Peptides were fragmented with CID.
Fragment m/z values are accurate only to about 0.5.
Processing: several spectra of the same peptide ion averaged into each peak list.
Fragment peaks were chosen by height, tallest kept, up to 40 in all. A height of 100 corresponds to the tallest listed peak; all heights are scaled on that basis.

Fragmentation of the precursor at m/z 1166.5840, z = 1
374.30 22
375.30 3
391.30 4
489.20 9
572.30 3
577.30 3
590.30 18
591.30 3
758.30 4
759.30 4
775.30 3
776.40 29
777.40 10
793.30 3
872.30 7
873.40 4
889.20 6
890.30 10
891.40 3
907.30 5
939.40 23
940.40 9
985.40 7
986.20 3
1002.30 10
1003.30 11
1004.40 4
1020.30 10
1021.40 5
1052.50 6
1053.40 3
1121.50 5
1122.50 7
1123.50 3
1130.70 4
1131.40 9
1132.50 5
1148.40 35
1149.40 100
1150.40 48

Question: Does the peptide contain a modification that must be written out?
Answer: No modifications to list.

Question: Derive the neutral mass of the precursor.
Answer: 1165.577 Da [(m/z − 1.00728) × 1].

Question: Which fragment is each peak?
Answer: 374.30 = y4+ | 489.20 = y5+ +D | 590.30 = y6+ +T | 776.40 = y7+ +W | 939.40 = y8+ +Y | 1052.50 = y9+ +L | 1020.30 = b9+ | 775.30 = b6-H2O+ | 890.30 = b8-NH3+ | 1002.30 = b9-H2O+ | 1148.40 = precursor-H2O+ | 375.30 = y4+ isotope | 591.30 = y6+ isotope | 777.40 = y7+ isotope | 891.40 = b8-NH3+ isotope | 940.40 = y8+ isotope | 1021.40 = b9+ isotope | 1053.40 = y9+ isotope

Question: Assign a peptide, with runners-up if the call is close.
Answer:
  NLYWTDGGLK - 0.99

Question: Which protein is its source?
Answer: Low-density lipoprotein receptor-related protein 2 (Lrp2, P98158), residues 796 to 805.

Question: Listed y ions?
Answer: y4, y5, y6, y7, y8 and y9.

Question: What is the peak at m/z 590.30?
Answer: The annotation at m/z 590.30 is y6+, which stands for the last 6 residues (TDGGLK), charge 1+.